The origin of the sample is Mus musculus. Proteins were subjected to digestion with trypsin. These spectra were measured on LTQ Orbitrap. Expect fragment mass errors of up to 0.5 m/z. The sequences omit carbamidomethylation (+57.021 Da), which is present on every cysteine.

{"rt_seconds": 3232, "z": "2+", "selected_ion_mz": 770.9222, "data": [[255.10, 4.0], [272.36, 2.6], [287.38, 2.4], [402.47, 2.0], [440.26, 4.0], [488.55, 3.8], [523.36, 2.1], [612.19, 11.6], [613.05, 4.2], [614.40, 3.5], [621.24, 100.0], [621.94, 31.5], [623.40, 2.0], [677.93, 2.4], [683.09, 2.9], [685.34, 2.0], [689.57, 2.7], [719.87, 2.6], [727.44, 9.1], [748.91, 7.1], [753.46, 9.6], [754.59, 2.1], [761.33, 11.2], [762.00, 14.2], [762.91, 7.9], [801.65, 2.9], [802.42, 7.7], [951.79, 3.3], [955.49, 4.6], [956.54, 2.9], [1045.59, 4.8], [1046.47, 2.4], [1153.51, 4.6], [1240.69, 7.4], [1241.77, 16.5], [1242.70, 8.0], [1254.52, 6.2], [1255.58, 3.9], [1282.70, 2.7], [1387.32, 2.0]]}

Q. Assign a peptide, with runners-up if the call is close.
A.
* WLPVQDLGTEDK[Label:13C(6)]K[Label:13C(6)]: 0.99

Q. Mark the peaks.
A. 272.36 (a(2)), 287.38 (y(2)), 402.47 (y(3)), 523.36 (y(9)++), 612.19 (y(11)-H2O++), 614.40 (y(5)-H2O), 621.24 (y(11)++), 677.93 (y(12)++), 689.57 (y(6)), 762.00 (parent-H2O++), 802.42 (y(7)), 1045.59 (y(9)), 1046.47 (y(9) iso1), 1241.77 (y(11)), 1242.70 (y(11) iso1), 1254.52 (b(11)), 1255.58 (b(11) iso1)

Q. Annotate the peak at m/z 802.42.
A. m/z 802.42, ion y(7), the last 7 residues (LGTEDKK), charge 1+.

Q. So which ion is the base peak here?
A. The signal at m/z 621.24 is annotated y(11)++: the last 11 residues (PVQDLGTEDKK), charge 2+.

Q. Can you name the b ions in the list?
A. b11.